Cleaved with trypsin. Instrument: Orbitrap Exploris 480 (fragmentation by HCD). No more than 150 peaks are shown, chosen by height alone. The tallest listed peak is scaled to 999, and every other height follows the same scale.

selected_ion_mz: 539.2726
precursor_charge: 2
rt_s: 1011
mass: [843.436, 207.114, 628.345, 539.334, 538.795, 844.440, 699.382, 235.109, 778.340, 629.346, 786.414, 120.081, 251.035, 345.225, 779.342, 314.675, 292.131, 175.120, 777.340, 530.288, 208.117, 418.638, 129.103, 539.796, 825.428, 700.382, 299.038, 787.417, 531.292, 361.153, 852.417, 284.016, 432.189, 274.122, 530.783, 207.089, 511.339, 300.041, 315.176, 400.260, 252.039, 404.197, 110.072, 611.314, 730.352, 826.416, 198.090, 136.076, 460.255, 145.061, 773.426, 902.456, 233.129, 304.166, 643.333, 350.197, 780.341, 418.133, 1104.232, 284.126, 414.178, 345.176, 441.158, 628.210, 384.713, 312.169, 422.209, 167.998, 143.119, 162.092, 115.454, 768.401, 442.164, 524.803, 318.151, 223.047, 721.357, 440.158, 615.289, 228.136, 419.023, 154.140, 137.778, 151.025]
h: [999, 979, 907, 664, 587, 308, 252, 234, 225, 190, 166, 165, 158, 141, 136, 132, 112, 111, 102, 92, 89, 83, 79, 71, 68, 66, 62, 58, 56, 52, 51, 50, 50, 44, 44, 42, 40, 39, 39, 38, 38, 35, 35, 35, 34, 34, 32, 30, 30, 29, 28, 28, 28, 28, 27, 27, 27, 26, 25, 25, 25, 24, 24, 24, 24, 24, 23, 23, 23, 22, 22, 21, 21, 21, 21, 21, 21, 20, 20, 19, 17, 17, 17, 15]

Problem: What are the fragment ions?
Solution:
mz,ion
843.436,y(9)
207.114,a(2)
628.345,y(6)
844.440,y(9) 13C
699.382,y(7)
235.109,b(2)
629.346,y(6) 13C
786.414,y(8)
120.081,Imm-F
345.225,y(3)
314.675,y(6)++
292.131,b(3)
175.120,y(1)
208.117,a(2) 13C
825.428,y(9)-H2O
700.382,y(7) 13C
787.417,y(8) 13C
361.153,b(4)-H2O
432.189,b(5)-H2O
274.122,b(3)-H2O
315.176,y(6)++ 13C
611.314,y(6)-NH3
826.416,y(9)-NH3
460.255,y(4)
145.061,int. GS
350.197,y(7)++
284.126,int. PAD
768.401,y(8)-H2O

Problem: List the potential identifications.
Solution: SFGSAPADVAR
P(correct): 0.99

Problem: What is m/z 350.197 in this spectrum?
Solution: The signal at m/z 350.197 corresponds to y(7)++, namely the last 7 residues (APADVAR), charge 2+.

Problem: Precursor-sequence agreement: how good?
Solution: We calculate m/z 539.2698, so the error is +5.2 ppm.

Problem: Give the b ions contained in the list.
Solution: b2 and b3.